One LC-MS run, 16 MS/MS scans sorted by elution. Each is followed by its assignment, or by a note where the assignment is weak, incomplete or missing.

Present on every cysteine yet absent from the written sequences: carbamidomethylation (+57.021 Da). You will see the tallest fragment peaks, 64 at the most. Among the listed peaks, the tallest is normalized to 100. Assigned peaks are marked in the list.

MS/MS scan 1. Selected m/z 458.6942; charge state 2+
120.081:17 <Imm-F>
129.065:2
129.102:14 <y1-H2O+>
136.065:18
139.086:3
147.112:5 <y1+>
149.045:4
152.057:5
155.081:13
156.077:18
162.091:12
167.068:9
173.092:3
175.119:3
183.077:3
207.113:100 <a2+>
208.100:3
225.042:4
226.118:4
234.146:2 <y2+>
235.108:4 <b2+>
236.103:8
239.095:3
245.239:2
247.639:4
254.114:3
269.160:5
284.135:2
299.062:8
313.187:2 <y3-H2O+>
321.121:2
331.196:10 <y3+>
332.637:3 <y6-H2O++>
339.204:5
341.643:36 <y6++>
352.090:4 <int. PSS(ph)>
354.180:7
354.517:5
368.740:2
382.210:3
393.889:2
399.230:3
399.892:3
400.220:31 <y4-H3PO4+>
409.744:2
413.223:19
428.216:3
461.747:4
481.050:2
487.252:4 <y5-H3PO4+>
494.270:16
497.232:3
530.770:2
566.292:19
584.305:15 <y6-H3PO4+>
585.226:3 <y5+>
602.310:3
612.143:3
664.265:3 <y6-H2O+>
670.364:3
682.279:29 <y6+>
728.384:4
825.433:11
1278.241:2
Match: SFPSS(ph)PSK
How sure: fairly confident
Close rivals: SFPS(ph)SPSK - doubtful
Precursor mass error: -0.1 ppm; Source protein: Histone-lysine N-methyltransferase EHMT2 (EHMT2, Q96KQ7); Observed mass: 915.374 Da; Order not fixed by the main ion series: S1-F2, S4-S5

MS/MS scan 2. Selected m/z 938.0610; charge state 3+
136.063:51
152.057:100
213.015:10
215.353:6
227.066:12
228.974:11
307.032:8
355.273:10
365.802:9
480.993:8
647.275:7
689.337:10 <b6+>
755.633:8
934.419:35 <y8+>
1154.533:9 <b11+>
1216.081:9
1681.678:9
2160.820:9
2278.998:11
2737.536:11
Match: RGPNYTSGYGTNSELS(ph)NPSETESER
How sure: doubtful
Close rivals: RGPNYTSGYGTNS(ph)ELSNPSETESER - doubtful; RGPNYTS(ph)GYGTNSELSNPSETESER - doubtful
Observed mass: 2811.161 Da

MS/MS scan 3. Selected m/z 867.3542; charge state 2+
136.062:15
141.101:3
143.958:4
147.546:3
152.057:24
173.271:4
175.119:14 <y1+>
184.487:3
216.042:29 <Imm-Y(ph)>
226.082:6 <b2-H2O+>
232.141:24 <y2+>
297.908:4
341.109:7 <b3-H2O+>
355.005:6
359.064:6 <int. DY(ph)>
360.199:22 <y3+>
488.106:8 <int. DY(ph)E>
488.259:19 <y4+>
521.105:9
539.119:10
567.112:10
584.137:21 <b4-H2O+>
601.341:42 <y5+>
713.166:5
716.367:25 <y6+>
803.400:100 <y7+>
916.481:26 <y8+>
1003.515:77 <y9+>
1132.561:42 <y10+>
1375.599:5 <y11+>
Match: ENDY(ph)ESISDLQQGR
How sure: confident
Precursor mass error: -0.2 ppm; Source protein: Phosphoprotein associated with glycosphingolipid-enriched microdomains 1 (PAG1, Q9NWQ8); Observed mass: 1732.694 Da; Order not fixed by the main ion series: E1-D3

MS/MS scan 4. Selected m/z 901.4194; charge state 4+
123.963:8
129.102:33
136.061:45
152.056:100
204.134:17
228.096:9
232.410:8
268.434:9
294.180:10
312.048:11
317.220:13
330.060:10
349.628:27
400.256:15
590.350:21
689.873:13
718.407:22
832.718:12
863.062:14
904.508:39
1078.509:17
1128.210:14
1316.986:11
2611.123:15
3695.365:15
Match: unidentified
Observed mass: 3601.648 Da

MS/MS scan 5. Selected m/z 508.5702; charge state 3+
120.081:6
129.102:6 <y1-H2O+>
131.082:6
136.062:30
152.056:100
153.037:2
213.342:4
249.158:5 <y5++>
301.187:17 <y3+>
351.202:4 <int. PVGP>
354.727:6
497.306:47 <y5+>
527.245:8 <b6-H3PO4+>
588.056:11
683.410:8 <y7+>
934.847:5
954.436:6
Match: S(ph)AADSISESVPVGPK
How sure: tentative
Close rivals: SAADS(ph)ISESVPVGPK - doubtful; SAADSIS(ph)ESVPVGPK - doubtful
Source protein: Ubiquitin carboxyl-terminal hydrolase 5 (USP5, P45974); Observed mass: 1522.689 Da

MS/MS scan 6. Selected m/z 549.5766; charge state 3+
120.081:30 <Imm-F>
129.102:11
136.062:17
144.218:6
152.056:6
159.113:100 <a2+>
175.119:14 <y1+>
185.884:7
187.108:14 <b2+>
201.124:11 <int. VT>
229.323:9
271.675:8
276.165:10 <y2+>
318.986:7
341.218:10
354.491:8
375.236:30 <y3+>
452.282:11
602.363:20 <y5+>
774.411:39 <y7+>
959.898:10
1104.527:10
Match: SVGGS(ph)GGGSFGDNLVTR
How sure: tentative
Close rivals: SVGGSGGGS(ph)FGDNLVTR - doubtful
Source protein: Prelamin-A/C (LMNA, P02545); Observed mass: 1645.708 Da

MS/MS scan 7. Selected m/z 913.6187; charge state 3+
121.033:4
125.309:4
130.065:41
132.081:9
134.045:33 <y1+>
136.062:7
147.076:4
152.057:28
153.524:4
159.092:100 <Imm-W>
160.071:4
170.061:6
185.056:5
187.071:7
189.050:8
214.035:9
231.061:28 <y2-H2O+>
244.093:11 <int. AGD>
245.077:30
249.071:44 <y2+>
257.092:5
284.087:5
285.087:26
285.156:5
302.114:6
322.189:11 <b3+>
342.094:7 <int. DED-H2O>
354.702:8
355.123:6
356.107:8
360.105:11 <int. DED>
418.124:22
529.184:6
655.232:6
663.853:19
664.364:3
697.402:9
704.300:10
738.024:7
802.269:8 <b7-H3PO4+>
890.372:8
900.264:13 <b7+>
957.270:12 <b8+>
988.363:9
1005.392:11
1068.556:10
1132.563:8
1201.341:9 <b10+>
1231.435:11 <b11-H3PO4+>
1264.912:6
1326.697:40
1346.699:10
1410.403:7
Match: AIHS(ph)S(ph)DEGEDQAGDEDEDDEWDD
How sure: fairly confident
Precursor mass error: +0.2 ppm; Source protein: Actin nucleation-promoting factor WAS (WAS, P42768); Observed mass: 2737.834 Da; Order not fixed by the main ion series: A1-H3, S4-E7, E9-D10, Q11-W21

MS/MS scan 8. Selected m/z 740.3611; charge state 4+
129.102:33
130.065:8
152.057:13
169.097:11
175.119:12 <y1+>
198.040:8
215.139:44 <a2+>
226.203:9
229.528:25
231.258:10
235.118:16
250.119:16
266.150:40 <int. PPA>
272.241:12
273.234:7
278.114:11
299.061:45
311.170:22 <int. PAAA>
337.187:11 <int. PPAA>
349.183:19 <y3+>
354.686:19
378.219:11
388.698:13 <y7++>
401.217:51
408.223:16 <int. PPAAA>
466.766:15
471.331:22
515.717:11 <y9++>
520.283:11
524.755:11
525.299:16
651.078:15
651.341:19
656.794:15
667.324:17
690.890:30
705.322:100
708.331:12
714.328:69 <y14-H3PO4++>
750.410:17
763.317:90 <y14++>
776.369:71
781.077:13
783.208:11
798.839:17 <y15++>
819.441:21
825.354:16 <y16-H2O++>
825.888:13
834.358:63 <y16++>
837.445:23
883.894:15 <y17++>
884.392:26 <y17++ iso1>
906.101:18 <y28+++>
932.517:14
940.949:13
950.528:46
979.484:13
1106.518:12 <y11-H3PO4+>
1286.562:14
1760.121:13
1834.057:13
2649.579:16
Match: ELPPAAAIGATSLVAAPHSSSSS(ph)PSKDSSR
How sure: tentative
Close rivals: ELPPAAAIGATSLVAAPHSSSS(ph)SPSKDSSR - doubtful; ELPPAAAIGATSLVAAPHSSS(ph)SSPSKDSSR - doubtful; ELPPAAAIGATSLVAAPHSS(ph)SSSPSKDSSR - doubtful
Source protein: GTPase-activating protein and VPS9 domain-containing protein 1 (GAPVD1, Q14C86); Observed mass: 2957.415 Da

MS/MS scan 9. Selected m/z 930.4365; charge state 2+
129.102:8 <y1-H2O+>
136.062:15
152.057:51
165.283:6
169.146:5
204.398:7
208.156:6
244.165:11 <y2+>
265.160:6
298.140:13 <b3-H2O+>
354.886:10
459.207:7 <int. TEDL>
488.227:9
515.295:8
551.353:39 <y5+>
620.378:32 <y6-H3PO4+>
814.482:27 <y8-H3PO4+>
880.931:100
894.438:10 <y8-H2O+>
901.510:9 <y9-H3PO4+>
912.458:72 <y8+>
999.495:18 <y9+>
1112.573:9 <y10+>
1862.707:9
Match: ESVSTEDLSPPS(ph)PPLPK
How sure: fairly confident
Precursor mass error: -0.9 ppm; Source protein: RE1-silencing transcription factor (REST, Q13127); Observed mass: 1858.858 Da; Order not fixed by the main ion series: E1-D7, P10-S12, P13-L15, P16-K17

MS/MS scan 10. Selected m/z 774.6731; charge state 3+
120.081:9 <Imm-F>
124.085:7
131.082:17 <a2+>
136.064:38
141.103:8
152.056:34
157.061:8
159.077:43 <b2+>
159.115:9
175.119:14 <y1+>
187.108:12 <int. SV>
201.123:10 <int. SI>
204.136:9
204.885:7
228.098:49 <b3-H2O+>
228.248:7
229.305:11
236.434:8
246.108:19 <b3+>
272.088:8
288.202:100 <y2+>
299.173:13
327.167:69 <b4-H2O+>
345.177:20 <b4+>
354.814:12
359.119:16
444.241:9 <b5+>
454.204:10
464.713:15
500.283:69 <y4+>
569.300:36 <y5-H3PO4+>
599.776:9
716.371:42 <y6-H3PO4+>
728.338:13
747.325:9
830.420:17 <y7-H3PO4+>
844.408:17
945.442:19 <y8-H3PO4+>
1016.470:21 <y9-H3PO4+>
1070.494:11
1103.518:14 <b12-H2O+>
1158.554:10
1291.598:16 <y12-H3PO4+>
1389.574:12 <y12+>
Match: SASVVSSDSISTSADNFS(ph)PDLR
How sure: confident
Precursor mass error: -3.7 ppm; Source protein: Phosphatidylinositol-3,5-bisphosphate 3-phosphatase MTMR2 (MTMR2, Q13614); Observed mass: 2320.997 Da; Order not fixed by the main ion series: S1-A2, S6-I10, S11-S18, P19-D20

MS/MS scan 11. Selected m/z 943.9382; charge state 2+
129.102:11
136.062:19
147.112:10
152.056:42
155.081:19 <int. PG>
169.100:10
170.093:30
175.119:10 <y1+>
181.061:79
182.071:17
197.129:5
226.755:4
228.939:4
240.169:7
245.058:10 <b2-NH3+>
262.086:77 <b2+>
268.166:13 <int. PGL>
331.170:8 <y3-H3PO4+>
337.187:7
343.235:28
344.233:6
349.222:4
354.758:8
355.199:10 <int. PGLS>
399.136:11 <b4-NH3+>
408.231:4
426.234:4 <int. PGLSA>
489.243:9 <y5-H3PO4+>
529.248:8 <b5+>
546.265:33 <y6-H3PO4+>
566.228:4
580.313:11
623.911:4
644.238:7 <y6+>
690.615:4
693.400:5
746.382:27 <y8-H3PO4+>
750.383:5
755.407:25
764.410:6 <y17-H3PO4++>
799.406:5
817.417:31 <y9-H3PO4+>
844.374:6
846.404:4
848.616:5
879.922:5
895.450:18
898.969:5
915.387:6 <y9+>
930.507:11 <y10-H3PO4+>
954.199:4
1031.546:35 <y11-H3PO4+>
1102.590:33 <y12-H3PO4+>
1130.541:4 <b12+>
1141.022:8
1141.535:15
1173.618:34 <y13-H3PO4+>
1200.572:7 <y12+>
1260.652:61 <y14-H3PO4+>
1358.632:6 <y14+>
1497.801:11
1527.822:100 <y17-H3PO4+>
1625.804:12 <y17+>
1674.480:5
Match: NM(ox)PGLSAATLASLGGTSS(ph)R
How sure: tentative
Close rivals: NM(ox)PGLSAATLASLGGTS(ph)SR - tentative; NM(ox)PGLSAATLASLGGT(ph)SSR - doubtful
Source protein: Leucine-rich repeat flightless-interacting protein 1 (LRRFIP1, Q32MZ4); Observed mass: 1885.862 Da

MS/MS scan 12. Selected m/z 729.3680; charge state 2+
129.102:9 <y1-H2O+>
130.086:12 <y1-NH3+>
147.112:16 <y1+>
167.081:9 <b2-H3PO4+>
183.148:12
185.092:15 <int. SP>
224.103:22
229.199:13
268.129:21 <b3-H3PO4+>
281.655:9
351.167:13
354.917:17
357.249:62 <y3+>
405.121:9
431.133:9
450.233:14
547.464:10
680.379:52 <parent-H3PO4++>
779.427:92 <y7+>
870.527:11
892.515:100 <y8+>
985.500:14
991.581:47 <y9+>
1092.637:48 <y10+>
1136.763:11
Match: S(ph)PTTVLFTSSPIK
How sure: fairly confident
Precursor mass error: -0.0 ppm; Source protein: DNA-binding protein RFX7 (RFX7, Q2KHR2); Observed mass: 1456.721 Da; Order not fixed by the main ion series: S1-T3, F7-S10, P11-I12

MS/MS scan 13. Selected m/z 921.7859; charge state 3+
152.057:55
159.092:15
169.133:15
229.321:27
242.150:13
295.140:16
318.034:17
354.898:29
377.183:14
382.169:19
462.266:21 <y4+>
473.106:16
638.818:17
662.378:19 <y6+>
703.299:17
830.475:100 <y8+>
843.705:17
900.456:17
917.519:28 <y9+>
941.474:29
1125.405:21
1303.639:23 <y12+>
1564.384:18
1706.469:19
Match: VTTEIQLPSQS(ph)PVEEQSPASLSSLR
How sure: doubtful
Close rivals: VTTEIQLPS(ph)QSPVEEQSPASLSSLR - doubtful; VT(ph)TEIQLPSQSPVEEQSPASLSSLR - doubtful; VTT(ph)EIQLPSQSPVEEQSPASLSSLR - doubtful
Observed mass: 2762.336 Da

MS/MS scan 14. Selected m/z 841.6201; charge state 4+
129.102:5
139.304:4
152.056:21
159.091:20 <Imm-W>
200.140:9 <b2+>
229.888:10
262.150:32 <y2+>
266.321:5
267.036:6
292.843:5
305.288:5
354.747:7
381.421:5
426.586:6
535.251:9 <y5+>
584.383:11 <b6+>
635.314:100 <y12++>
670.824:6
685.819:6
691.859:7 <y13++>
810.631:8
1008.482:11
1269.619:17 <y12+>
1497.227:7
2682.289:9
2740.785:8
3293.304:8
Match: KASALLFS(ph)S(ph)DEEDQWNIPASQTHLASDSR
How sure: tentative
Close rivals: KAS(ph)ALLFSS(ph)DEEDQWNIPASQTHLASDSR - doubtful; KAS(ph)ALLFS(ph)SDEEDQWNIPASQTHLASDSR - doubtful
Observed mass: 3362.451 Da

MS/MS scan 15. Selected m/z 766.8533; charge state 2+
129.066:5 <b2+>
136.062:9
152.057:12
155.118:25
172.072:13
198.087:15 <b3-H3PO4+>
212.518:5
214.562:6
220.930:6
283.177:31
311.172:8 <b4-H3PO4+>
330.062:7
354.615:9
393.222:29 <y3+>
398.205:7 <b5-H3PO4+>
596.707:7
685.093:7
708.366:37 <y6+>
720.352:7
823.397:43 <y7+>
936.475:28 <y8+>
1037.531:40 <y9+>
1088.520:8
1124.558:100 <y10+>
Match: AGS(ph)ISTLDSLDFAR
How sure: confident
Precursor mass error: +0.1 ppm; Source protein: RAB11-binding protein RELCH (RELCH, Q9P260); Observed mass: 1531.692 Da; Order not fixed by the main ion series: A1-G2, S3-I4, S9-D11, F12-R14

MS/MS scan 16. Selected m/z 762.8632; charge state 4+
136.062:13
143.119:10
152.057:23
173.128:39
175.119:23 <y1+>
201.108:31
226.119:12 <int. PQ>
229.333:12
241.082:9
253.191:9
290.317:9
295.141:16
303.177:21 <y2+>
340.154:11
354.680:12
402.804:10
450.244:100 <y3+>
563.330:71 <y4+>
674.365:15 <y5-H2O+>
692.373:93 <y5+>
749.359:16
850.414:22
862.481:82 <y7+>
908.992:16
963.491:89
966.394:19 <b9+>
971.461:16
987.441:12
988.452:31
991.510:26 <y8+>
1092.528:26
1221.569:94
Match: S(ph)LSSSPQAQPPRPAELSDEEVAELFQR
How sure: tentative
Close rivals: SLSSS(ph)PQAQPPRPAELSDEEVAELFQR - doubtful; SLS(ph)SSPQAQPPRPAELSDEEVAELFQR - doubtful; SLSS(ph)SPQAQPPRPAELSDEEVAELFQR - doubtful
Source protein: GRIP1-associated protein 1 (GRIPAP1, Q4V328); Observed mass: 3047.424 Da

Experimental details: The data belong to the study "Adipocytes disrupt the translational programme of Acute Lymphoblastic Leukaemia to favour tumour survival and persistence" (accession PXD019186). Organism: Homo sapiens. The sample: strain: Nalm-6; material: leukaemia cells isolated from co-culture; health: acute lymphoblastic leukaemia; medium: RPMI 1640 with 10% FBS; extract: phosphopeptides (TiO2 enrichment). Cleavage enzyme: trypsin. MS instrument: Q Exactive.